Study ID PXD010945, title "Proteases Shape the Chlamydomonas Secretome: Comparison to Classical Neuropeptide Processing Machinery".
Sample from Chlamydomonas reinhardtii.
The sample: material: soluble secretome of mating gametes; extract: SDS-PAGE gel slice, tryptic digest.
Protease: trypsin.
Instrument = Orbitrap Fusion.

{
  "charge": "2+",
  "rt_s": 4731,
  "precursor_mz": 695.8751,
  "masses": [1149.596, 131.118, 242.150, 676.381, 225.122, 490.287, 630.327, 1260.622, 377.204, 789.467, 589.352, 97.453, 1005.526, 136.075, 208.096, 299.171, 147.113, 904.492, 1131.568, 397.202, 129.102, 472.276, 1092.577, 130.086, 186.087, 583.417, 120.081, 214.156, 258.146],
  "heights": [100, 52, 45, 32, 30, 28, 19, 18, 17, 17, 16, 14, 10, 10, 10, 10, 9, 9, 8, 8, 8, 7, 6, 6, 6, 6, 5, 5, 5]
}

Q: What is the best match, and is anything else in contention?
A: IQGSTDLSVLTEK, 99%

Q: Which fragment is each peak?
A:
| m/z | ion |
|---|---|
| 129.10 | y1-H2O |
| 130.09 | y1-NH3 |
| 147.11 | y1 |
| 186.09 | int(QG) |
| 214.16 | a2 |
| 225.12 | b2-NH3 |
| 242.15 | b2 |
| 258.15 | y2-H2O |
| 299.17 | b3 |
| 377.20 | y3 |
| 472.28 | y4-H2O |
| 490.29 | y4 |
| 589.35 | y5 |
| 630.33 | y12-H2O^2 |
| 676.38 | y6 |
| 789.47 | y7 |
| 904.49 | y8 |
| 1092.58 | y10 |
| 1131.57 | y11-H2O |
| 1149.60 | y11 |
| 1260.62 | y12-NH3 |

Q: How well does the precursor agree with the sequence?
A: m/z (calc) = 695.8748; error = +0.4 ppm.

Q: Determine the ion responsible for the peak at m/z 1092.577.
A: At m/z 1092.577: y10, corresponding to the last 10 residues (STDLSVLTEK), charge 1+.